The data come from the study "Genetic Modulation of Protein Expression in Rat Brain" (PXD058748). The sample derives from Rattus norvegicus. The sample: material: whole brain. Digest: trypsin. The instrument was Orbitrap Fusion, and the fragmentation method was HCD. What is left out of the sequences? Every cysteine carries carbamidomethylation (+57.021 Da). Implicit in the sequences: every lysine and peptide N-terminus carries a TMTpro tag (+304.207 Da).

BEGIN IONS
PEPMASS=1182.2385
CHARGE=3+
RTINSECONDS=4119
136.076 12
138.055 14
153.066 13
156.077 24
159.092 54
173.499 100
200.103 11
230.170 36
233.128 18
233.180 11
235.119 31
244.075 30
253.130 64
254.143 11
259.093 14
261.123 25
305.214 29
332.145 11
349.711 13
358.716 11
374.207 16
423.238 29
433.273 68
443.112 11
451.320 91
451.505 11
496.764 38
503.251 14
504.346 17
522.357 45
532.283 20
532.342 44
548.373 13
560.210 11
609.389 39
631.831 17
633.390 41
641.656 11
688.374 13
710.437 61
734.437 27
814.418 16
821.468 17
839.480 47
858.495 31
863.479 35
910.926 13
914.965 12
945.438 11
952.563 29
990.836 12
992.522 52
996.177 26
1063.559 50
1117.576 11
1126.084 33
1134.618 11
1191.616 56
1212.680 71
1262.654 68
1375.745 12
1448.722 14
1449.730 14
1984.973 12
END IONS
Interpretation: QVTTEEAQAWCM(ox)ENGNYPYLETSAK [90%]
Mods: oxidation on M12 | Chemical formula: C141[13C]14H236N34[15N]4O52S2 | Monoisotopic mass: 3543.6783 Da | Intensity explained: 61% | Backbone bonds with an ion: 18 of 24 | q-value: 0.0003 | Protein: small monomeric GTPase (Rab9b, D3ZP15) | Residues: 132-156 | Species: Rattus norvegicus
Identified fragments: immonium Y 136.076, immonium W 159.092, internal AQ 200.103, internal YP-28 233.128, internal EE 259.093, internal YP 261.123, cleaved tag 305.214, internal TTE 332.145, internal PYL 374.207, b1 433.273, y1 451.320, internal PYLE 503.251, a2 504.346, y2 522.357, b2 532.342, y3 609.389, b3 633.390, y9^2 688.374, y4 710.437, b4 734.437, y5-18 821.468, y5 839.480, b5 863.479, y6 952.563, b6 992.522, b7 1063.559, b8 1191.616, y8 1212.680, b9 1262.654, y9 1375.745, b10 1448.722, b10+i 1449.730